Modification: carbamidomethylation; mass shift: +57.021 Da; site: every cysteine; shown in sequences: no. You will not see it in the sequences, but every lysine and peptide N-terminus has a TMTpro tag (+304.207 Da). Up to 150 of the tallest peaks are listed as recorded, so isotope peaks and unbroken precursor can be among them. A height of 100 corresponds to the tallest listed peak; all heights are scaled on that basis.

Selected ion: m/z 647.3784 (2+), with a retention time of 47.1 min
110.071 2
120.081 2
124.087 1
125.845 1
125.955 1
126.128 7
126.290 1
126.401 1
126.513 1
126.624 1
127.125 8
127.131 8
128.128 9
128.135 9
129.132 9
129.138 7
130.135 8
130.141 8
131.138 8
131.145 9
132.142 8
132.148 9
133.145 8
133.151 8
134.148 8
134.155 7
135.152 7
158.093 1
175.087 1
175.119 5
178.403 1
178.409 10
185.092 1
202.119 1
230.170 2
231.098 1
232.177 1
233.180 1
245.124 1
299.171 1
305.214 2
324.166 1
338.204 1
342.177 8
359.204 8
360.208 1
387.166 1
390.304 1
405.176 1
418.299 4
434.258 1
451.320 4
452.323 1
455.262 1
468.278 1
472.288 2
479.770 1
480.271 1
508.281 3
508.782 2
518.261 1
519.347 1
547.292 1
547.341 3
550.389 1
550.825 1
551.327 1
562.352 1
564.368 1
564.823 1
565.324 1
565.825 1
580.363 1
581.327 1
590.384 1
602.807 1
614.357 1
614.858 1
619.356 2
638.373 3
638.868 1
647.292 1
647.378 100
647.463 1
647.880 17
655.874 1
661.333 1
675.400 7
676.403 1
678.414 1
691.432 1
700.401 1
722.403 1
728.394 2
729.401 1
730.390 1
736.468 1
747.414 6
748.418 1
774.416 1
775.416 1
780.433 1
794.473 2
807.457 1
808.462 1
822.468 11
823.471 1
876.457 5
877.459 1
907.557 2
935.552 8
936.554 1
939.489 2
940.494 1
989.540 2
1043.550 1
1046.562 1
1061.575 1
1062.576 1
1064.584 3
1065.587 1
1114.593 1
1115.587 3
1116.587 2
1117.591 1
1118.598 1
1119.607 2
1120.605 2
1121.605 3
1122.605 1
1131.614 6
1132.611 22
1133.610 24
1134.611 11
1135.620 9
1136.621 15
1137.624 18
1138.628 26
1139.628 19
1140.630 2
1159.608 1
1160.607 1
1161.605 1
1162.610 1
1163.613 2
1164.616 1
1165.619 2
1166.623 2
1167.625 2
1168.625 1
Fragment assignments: 175.119 (y1+ +R), 359.204 (y3+ +PS), 472.288 (y4+ +I), 619.356 (y5+ +F), 747.414 (y6+ +Q), 876.457 (y7+ +E), 418.299 (b1+ +L), 547.341 (b2+ +E), 675.400 (b3+ +Q), 822.468 (b4+ +F), 935.552 (b5+ +I), 158.093 (y1-NH3+), 245.124 (y2-NH3+), 342.177 (y3-NH3+), 455.262 (y4-NH3+), 730.390 (y6-NH3+), 390.304 (a1+), 519.347 (a2+), 794.473 (a4+), 907.557 (a5+), 638.373 (prec-H2O++), 647.378 (prec++), 387.166 (int. EQF-H2O), 405.176 (int. EQF), 518.261 (int. EQFI), 120.081 (F immonium), 305.214 (cleaved tag), 126.128 (reporter), 127.125 (reporter), 127.131 (reporter), 128.128 (reporter), 128.135 (reporter), 129.132 (reporter), 129.138 (reporter), 130.135 (reporter), 130.141 (reporter), 131.138 (reporter), 131.145 (reporter), 132.142 (reporter), 132.148 (reporter), 133.145 (reporter), 133.151 (reporter), 134.148 (reporter), 134.155 (reporter), 135.152 (reporter), 360.208 (y3+ M+1), 647.880 (prec++ M+1), 676.403 (b3+ M+1), 748.418 (y6+ M+1), 823.471 (b4+ M+1), 877.459 (y7+ M+1), 936.554 (b5+ M+1)
Interpretation: LEQFIPSR (confidence 99%)
PTMs: only the fixed ones
Theoretical neutral mass: 1292.7413 Da
Precursor mass error: +0.7 ppm
Bonds covered: 6 of 7
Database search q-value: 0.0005
From protein: Choline kinase alpha (CHKA, P35790)
Organism: Homo sapiens
Observed mass: 1292.742 Da
Order taken from the database: P6-S7

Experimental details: The sample was taken from Homo sapiens. Conditions of this sample: strain: HCT116; material: cell lysate; extract: soluble fraction after 48-58 °C heat gradient; multiplexed treatments: water control, O-acetyl-ADP-ribose, ADP-ribose, nicotinamide, NAD, AMP (1 mM each). Cleaved with trypsin. Tandem mass spectra were obtained on Orbitrap Fusion Lumos by means of HCD fragmentation.